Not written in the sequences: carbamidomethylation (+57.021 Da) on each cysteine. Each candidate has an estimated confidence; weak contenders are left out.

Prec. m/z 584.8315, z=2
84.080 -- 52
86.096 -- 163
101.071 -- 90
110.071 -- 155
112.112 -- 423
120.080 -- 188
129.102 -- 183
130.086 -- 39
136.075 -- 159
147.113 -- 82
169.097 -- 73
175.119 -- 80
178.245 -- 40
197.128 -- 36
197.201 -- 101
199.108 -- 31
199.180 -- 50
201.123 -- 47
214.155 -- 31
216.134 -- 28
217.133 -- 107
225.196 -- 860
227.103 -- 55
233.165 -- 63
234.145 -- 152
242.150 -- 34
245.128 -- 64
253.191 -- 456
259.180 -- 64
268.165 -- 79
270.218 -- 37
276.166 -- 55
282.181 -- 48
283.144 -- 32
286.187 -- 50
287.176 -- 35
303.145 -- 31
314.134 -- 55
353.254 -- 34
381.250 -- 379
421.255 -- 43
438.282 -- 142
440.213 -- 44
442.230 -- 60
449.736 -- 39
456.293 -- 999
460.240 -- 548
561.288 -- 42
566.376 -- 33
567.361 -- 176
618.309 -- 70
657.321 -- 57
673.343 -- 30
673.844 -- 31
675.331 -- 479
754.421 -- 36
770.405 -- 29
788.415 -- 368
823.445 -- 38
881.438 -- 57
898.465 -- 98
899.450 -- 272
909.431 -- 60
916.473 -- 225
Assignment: [+26.0157]-ILQLGGTPESK (85%)
Modified residues: an acetaldehyde adduct on the N-terminus
Calculated mass: 1167.6499 Da
Precursor mass error: -1.3 ppm
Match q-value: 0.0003
Observed mass: 1167.648 Da
Labelled peaks:
84.080  Imm-K-NH3
86.096  Imm-L/I
101.071  Imm-Q
112.112  a1
129.102  y1-H2O
130.086  y1-NH3
147.113  y1
199.108  TP internal
214.155  LQ-CO internal
216.134  y2-H2O
225.196  a2
227.103  PE internal
234.145  y2
242.150  LQ internal
253.191  b2
314.134  PES internal
353.254  a3
381.250  b3
442.230  y4-H2O
449.736  y9-H2O²⁺
460.240  y4
561.288  y5
618.309  y6
657.321  y7-H2O
675.331  y7
770.405  y8-H2O
788.415  y8
898.465  y9-H2O
899.450  y9-NH3
916.473  y9

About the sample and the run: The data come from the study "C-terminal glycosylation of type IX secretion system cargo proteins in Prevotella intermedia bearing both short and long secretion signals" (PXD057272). The origin of the sample is Prevotella intermedia ATCC 25611 = DSM 20706. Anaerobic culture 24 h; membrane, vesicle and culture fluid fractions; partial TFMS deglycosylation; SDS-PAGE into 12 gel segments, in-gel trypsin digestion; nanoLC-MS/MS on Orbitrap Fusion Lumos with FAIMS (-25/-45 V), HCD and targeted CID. Sample conditions: strain: ATCC 25611; medium: brain-heart infusion and tryptic soy broth with hemin, vitamin K and cysteine; time: 24 h growth. Peptides were produced with trypsin as the protease. The spectra were recorded on Orbitrap Fusion Lumos.